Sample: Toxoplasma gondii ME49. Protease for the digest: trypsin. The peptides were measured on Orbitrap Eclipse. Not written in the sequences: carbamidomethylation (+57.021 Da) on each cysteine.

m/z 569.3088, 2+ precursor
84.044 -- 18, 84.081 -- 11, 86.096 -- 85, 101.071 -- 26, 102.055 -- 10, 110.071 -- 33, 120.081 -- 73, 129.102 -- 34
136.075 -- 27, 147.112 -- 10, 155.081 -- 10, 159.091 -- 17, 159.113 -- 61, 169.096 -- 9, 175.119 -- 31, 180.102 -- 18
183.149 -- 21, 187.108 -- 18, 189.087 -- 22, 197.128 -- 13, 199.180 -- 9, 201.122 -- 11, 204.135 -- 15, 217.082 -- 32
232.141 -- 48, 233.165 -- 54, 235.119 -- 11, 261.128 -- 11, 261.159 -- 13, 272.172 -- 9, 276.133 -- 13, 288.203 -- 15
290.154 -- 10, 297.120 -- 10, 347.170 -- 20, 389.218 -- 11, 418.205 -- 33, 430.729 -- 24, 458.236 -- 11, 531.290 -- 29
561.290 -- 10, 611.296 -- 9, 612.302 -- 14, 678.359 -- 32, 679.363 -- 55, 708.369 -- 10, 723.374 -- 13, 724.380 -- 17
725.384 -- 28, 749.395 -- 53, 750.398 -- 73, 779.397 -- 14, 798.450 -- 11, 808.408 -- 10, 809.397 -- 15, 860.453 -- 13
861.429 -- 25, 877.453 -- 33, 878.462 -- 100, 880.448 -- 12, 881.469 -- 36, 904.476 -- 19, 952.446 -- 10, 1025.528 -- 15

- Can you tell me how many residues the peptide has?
  Length: 10 residues.

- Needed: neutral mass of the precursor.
  1136.603 Da, i.e. (m/z − 1.00728) × 2.

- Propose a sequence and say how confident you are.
  LFQAFLADGR
ID confidence: high

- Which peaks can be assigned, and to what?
  86.096 → L/I immonium
120.081 → F immonium
233.165 → a2+
749.395 → y7+
232.141 → y2+
418.205 → y4+
877.453 → y8+
678.359 → y6+
175.119 → y1+
531.290 → y5+
101.071 → Q immonium
347.170 → y3+
84.044 → Q-NH3 immonium
261.159 → b2+
389.218 → b3+

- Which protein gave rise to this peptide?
  ubiquitinyl hydrolase 1 (TGME49_315860, S8ETM4), residues 3520 to 3529.

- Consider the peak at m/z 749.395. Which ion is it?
  Peak at m/z 749.395, assigned y7+: the last 7 residues (AFLADGR), charge 1+.

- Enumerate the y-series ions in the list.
  y1, y2, y3, y4, y5, y6, y7 and y8.

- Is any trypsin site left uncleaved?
  It has none.